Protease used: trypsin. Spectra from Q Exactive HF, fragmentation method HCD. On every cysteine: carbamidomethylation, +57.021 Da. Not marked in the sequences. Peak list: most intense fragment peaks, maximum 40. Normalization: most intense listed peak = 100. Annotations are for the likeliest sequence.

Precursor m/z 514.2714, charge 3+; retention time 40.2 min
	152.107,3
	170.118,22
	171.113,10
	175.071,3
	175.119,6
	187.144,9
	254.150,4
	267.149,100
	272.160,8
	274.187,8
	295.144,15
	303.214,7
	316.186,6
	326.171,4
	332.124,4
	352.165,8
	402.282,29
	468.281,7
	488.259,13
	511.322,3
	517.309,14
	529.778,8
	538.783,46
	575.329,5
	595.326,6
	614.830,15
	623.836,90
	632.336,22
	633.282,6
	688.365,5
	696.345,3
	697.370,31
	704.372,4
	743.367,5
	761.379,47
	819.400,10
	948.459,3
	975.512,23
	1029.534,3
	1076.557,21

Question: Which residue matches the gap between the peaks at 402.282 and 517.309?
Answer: Gap: 115.027 | Match: aspartate (D) | Residue mass: 115.027

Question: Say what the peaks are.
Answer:
| m/z | ion |
|---|---|
| 303.214 | y2+ |
| 402.282 | y3+ |
| 517.309 | y4+ |
| 632.336 | y5+ |
| 761.379 | y6+ |
| 975.512 | y7+ |
| 488.259 | y7++ |
| 1076.557 | y8+ |
| 538.783 | y8++ |
| 595.326 | y9++ |
| 623.836 | y10++ |
| 697.370 | y11++ |
| 295.144 | b2+ |
| 352.165 | b3+ |
| 743.367 | y6-H2O+ |
| 529.778 | y8-H2O++ |
| 614.830 | y10-H2O++ |
| 688.365 | y11-H2O++ |
| 267.149 | a2+ |
| 171.113 | int. GL |
| 254.150 | int. GLT-H2O |
| 272.160 | int. GLT |
| 316.186 | int. TK[+86.0368] |

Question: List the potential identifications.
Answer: FFGLTK[+86.0368]EDDVRK
ID confidence: good

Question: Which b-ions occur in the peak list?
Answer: b2 and b3.

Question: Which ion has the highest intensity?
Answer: That's a2+ at m/z 267.149, in other words the first 2 residues (FF), charge 1+, minus CO.

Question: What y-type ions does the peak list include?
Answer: y2, y3, y4, y5, y6, y7, y8, y9, y10 and y11.